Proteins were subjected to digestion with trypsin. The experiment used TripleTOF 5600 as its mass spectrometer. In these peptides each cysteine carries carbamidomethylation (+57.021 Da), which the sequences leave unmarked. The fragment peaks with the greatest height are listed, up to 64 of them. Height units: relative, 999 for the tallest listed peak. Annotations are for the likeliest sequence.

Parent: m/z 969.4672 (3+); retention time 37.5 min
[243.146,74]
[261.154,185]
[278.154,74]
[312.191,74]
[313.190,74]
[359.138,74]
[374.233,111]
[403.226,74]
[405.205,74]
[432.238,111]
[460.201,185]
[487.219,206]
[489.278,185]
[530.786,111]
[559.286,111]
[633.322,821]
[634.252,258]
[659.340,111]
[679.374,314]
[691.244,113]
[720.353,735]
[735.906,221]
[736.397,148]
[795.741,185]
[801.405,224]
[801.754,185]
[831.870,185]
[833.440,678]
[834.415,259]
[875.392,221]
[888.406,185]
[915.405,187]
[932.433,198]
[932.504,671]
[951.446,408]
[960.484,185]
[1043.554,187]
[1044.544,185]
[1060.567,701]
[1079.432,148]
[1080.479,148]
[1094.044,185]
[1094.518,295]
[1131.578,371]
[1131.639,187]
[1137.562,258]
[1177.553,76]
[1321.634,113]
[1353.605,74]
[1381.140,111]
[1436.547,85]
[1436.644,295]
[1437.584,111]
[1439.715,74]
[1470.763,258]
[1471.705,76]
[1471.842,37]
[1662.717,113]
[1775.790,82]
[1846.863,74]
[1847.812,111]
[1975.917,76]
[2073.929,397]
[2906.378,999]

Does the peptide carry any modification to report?
Yes, the following: oxidation on M6.

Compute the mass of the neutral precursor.
The calculation (m/z − 1.00728) × 3 returns 2905.380 Da.

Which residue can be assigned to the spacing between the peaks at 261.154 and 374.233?
The residue mass of leucine or isoleucine (L/I) is 113.084, which matches the gap of 113.079.

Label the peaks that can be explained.
2906.38: p, 633.32: y6, 720.35: y7, 1060.57: y10, 833.44: y8, 932.50: y9, 2073.93: b19, 1131.58: y11, 634.25: b6, 1470.76: y14, 735.91: y14^2, 487.22: b5, 915.41: b9-NH3, 1043.55: y10-NH3, 261.15: y2, 1044.54: y19^2, 1662.72: b15, 374.23: y3, 530.79: y10^2, 1775.79: b16, 243.15: y2-H2O, 313.19: int(LAQ), 1846.86: b17

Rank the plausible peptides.
GDSNLM(+15.99)GQLFQNDPELAQVISGSDLNK - confident

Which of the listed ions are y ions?
y2, y3, y6, y7, y8, y9, y10, y11, y14 and y19.

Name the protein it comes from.
Protein DNA-DAMAGE INDUCIBLE 1 (DDI1, Q1EBV4), residues 107 to 133; the same sequence is also encoded elsewhere (other genes: 1).

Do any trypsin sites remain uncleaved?
No missed cleavages.

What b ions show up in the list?
b5, b6, b15, b16, b17 and b19.